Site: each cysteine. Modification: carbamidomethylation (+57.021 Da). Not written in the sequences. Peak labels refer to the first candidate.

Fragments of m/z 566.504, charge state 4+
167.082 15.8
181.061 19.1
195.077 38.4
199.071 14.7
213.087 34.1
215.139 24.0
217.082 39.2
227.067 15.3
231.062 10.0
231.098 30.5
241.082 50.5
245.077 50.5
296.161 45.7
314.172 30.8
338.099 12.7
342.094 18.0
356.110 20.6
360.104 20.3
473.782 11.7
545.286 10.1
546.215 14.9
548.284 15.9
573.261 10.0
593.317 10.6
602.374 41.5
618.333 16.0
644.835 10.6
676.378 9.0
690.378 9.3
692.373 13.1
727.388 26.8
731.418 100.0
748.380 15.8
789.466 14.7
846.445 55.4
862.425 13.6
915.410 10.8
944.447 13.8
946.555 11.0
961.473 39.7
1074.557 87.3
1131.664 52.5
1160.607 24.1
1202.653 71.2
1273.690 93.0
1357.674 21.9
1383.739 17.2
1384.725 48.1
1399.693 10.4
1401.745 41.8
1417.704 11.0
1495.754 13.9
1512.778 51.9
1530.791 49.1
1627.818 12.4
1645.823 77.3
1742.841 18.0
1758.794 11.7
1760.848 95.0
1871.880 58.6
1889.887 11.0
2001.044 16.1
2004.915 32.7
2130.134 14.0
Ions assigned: 602.37: y5+, 731.42: y6+, 846.45: y7+, 961.47: y8+, 1074.56: y9+, 1202.65: y10+, 1273.69: y11+, 1401.75: y12+, 1530.79: y13+, 1645.82: y14+, 1760.85: y15+, 1889.89: y16+, 2004.92: y17+, 944.45: y8-NH3+, 593.32: y10-NH3++, 1383.74: y12-H2O+, 1384.73: y12-NH3+, 692.37: y12-H2O++, 1512.78: y13-H2O+, 1627.82: y14-H2O+, 1742.84: y15-H2O+, 1871.88: y16-H2O+, 241.08: b2-H2O+, 356.11: b3-H2O+, 231.10: a2+, 217.08: int. ED-CO, 227.07: int. ED-H2O, 231.06: int. DD, 245.08: int. ED, 342.09: int. DED-H2O, 360.10: int. DED
Interpretation: EEDEDDEQAKLDDEGRTRL - secure
PTMs: none
Elemental formula: C89H143N27O42
Calculated monoisotopic mass: 2261.9884 Da
Intensity explained: 68%
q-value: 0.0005
Species: Caenorhabditis elegans
Residues the ladder does not order: G15-L19

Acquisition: Taxon: Caenorhabditis elegans. The study asks whether the disordered C-terminal domain of the synaptonemal complex protein SYP-4 carries phosphorylation sites that regulate meiotic crossovers in C. elegans. HA-tagged SYP-4 was immunoprecipitated from meiotic nuclei of synchronised young adults (three biological replicates; two trypsin-digested, one chymotrypsin-digested) and analysed for phosphosites. There are no treatment or genotype comparisons. Experimental condition: strain: syp-4::ha(ie29); gfp::cosa-1(meIs8); genotype: HA-tagged SYP-4, GFP-tagged COSA-1; material: meiotic nuclei from germline; time: young adult (48 hours after L1); medium: peptone-enriched nematode growth medium with E. coli OP50; treatment: bait: anti-HA antibody (SYP-4::HA); extract: anti-HA immunoprecipitation, in-gel digestion. Proteins were subjected to digestion with chymotrypsin.